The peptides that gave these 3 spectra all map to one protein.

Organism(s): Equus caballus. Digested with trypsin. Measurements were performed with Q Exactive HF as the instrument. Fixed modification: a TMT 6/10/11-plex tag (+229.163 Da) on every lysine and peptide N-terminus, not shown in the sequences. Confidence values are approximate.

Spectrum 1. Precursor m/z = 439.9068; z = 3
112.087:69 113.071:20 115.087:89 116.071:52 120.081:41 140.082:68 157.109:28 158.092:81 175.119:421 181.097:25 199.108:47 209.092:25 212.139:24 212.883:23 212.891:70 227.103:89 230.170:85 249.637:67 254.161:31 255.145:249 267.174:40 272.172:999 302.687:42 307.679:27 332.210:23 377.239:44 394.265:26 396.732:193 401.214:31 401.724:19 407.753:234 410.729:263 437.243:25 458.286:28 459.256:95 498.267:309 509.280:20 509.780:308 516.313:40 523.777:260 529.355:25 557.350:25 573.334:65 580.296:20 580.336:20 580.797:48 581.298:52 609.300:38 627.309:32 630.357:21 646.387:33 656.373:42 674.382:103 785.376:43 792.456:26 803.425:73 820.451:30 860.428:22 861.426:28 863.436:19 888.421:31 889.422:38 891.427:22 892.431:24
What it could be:
- FRGTEPEPR - 99%
Peak labels:
112.087: imm R-NH3
120.081: imm F
157.109: y1-H2O+
158.092: y1-NH3+
175.119: y1+
199.108: int(EP-CO)
209.092: int(EP-H2O)
227.103: int(EP)
230.170: intact tag
249.637: y4++
254.161: y2-H2O+
255.145: y2-NH3+
267.174: b2++
272.172: y2+
377.239: b1+
401.214: y3+
401.724: b5-H2O++
410.729: b5++
459.256: b6++
498.267: y4+
516.313: b2-NH3+
523.777: b7++
573.334: b3-NH3+
609.300: y5-H2O+
627.309: y5+
674.382: b4-NH3+
785.376: y7+
792.456: a5+
803.425: b5-NH3+
820.451: b5+

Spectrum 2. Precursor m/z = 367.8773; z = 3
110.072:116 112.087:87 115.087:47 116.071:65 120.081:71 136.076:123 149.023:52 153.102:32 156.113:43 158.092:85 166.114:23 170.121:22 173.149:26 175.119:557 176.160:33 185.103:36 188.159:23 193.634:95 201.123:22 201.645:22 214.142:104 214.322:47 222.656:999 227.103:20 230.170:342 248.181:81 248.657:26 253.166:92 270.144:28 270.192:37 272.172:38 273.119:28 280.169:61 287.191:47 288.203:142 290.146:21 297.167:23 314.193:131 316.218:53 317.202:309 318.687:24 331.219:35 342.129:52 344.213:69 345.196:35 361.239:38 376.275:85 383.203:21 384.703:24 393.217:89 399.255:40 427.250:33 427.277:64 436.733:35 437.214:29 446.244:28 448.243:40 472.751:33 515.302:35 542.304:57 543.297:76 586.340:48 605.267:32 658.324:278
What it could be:
- SPEDIRR - 98%
Peak labels:
112.087: imm R-NH3
158.092: y1-NH3+
166.114: y2++
175.119: y1+
214.142: y3-NH3++
222.656: y3++
227.103: int(PE)
230.170: intact tag
270.192: int(IR)
280.169: y4++
314.193: y2-NH3+
317.202: b1+
331.219: y2+
342.129: int(PED)
384.703: y6-NH3++
393.217: y6++
427.277: y3-NH3+
515.302: a3+
542.304: y4-NH3+
543.297: b3+
658.324: b4+

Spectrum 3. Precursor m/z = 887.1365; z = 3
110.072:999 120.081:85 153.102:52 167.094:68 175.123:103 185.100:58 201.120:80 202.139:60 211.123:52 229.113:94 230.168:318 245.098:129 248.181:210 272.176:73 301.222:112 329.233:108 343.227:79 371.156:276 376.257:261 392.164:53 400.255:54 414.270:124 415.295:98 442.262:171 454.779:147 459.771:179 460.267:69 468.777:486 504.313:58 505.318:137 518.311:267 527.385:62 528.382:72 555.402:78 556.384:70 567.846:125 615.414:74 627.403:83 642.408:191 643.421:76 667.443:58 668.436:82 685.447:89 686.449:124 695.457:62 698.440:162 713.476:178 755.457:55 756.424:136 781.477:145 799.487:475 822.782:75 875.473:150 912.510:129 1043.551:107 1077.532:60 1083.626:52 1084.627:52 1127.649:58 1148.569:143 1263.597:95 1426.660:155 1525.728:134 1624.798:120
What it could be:
- LGVGAATHVVVYDASDQGLYAAPR - 99%
Peak labels:
110.072: imm H
230.168: intact tag
459.771: b8-H2O++
460.267: b8-H2O++ iso1
468.777: b8++
518.311: b9++
567.846: b10++
627.403: b5+
698.440: b6+
756.424: b13++
781.477: b7-H2O+
799.487: b7+
875.473: y8+
1077.532: y10+
1148.569: y11+
1263.597: y12+
1426.660: y13+
1525.728: y14+
1624.798: y15+

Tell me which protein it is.
Sulfurtransferase (MPST, A0A9L0RW88).

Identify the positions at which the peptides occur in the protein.
LGVGAATHVVVYDASDQGLYAAPR (456-479), FRGTEPEPR (556-564), SPEDIRR (592-598).

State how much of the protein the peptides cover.
40 of the 664 residues, or 6%.